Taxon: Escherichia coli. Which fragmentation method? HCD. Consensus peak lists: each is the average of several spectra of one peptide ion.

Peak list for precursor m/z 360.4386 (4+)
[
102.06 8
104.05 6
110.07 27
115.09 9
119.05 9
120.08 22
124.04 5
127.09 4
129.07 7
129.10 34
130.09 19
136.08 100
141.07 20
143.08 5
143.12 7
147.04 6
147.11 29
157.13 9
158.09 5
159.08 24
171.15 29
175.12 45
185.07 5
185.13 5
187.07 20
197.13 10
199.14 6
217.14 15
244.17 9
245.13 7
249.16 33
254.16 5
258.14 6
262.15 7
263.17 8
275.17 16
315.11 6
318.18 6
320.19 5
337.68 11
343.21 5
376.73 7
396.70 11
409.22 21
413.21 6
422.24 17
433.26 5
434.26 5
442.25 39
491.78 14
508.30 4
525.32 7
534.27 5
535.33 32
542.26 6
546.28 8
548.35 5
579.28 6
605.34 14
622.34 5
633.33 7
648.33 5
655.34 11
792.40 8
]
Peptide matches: {"YIAGEIHIEHEK": "very strong, 99%"}
Modifications: none
Theoretical neutral mass: 1437.7252 Da
Bonds covered: 6 of 11
Source protein: Lipopolysaccharide 1,6-galactosyltransferase (waaB, P27127)
Protein's organism: Escherichia coli
Order not shown by the fragments: Y1-A3, G4-I6, H10-E11
Fragment matches:
[
102.06 8 (imm E)
104.05 6 (?)
110.07 27 (imm H)
115.09 9 (?)
119.05 9 (?)
120.08 22 (?)
124.04 5 (?)
127.09 4 (?)
129.07 7 (?)
129.10 34 (y1-H2O)
130.09 19 (y1-NH3)
136.08 100 (imm Y)
141.07 20 (?)
143.08 5 (?)
143.12 7 (?)
147.04 6 (?)
147.11 29 (y1)
157.13 9 (?)
158.09 5 (?)
159.08 24 (?)
171.15 29 (?)
175.12 45 (?)
185.07 5 (?)
185.13 5 (?)
187.07 20 (?)
197.13 10 (?)
199.14 6 (?)
217.14 15 (?)
244.17 9 (?)
245.13 7 (?)
249.16 33 (a2)
254.16 5 (?)
258.14 6 (y2-H2O)
262.15 7 (?)
263.17 8 (?)
275.17 16 (?)
315.11 6 (?)
318.18 6 (?)
320.19 5 (?)
337.68 11 (?)
343.21 5 (?)
376.73 7 (?)
396.70 11 (y6++)
409.22 21 (?)
413.21 6 (y3)
422.24 17 (?)
433.26 5 (?)
434.26 5 (?)
442.25 39 (?)
491.78 14 (?)
508.30 4 (?)
525.32 7 (?)
534.27 5 (?)
535.33 32 (?)
542.26 6 (y4)
546.28 8 (y9++)
548.35 5 (?)
579.28 6 (?)
605.34 14 (?)
622.34 5 (?)
633.33 7 (?)
648.33 5 (?)
655.34 11 (y5)
792.40 8 (y6)
]